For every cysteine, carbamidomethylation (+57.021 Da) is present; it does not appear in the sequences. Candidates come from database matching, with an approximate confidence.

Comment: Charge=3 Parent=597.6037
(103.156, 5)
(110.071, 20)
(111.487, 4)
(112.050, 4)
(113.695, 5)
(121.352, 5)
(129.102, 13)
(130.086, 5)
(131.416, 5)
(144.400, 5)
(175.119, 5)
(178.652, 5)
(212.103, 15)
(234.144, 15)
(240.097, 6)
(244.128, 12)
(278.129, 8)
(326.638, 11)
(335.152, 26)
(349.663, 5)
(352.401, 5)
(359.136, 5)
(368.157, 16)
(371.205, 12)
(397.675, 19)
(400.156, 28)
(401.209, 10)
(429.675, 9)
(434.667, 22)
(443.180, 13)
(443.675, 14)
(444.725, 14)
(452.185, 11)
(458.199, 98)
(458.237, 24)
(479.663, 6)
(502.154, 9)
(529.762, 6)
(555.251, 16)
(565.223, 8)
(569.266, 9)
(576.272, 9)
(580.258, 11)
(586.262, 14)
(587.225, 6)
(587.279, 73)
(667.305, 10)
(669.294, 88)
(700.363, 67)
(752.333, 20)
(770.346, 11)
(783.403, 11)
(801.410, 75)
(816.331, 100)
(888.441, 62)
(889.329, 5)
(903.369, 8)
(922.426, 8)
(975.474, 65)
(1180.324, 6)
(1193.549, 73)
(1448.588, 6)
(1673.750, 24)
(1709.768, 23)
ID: GREDPNM[Oxidation]SSTIESHSK (99%)
Molecular formula: C70H115N23O30S; Explained intensity: 73%; Cleavages seen: 11 of 15; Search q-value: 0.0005; From protein: Uncharacterized protein LOC104210286 isoform X1 (LOC104210286, A0A1U7V6U3); Position in protein: 283-298; Measured neutral mass: 1789.789 Da; Order not shown by the fragments: G1-D4, S15-K16
Labelled peaks:
- 110.071: imm(H)
- 129.102: y1-18
- 130.086: y1-17
- 212.103: int. PN
- 234.144: y2
- 278.129: b5(2+)
- 326.638: b6-17(2+)
- 335.152: b6(2+)
- 359.136: int. PNM[Oxidation]
- 371.205: y3
- 400.156: b7-17(2+)
- 401.209: y7(2+)
- 443.180: b8-18(2+)
- 443.675: b8-17(2+)
- 444.725: y8(2+)
- 452.185: b8(2+)
- 458.199: b4
- 458.237: y4
- 555.251: b5
- 569.266: y5-18
- 576.272: prec-64(3+)
- 587.279: y5
- 667.305: y12(2+)
- 669.294: b6
- 700.363: y6
- 752.333: b7-64
- 783.403: y7-18
- 801.410: y7
- 816.331: b7
- 888.441: y8
- 903.369: b8
- 975.474: y9

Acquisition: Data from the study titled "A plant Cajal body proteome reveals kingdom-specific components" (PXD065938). Sample organism: Nicotiana benthamiana. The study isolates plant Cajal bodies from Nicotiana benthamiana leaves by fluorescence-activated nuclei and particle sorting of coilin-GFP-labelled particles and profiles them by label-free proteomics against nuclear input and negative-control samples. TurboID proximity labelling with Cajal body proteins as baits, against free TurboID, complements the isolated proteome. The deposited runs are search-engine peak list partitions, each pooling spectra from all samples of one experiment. Sample conditions: material: leaf nuclear fractions and isolated Cajal bodies; extract: fluorescence-activated sorted nuclei and particles, crosslink reversed; method: label-free, Orbitrap Exploris 480, top20 HCD; pooled peak list. Enzyme: trypsin. Fragment peaks have been charge-reduced to 1+ wherever their charge could be determined.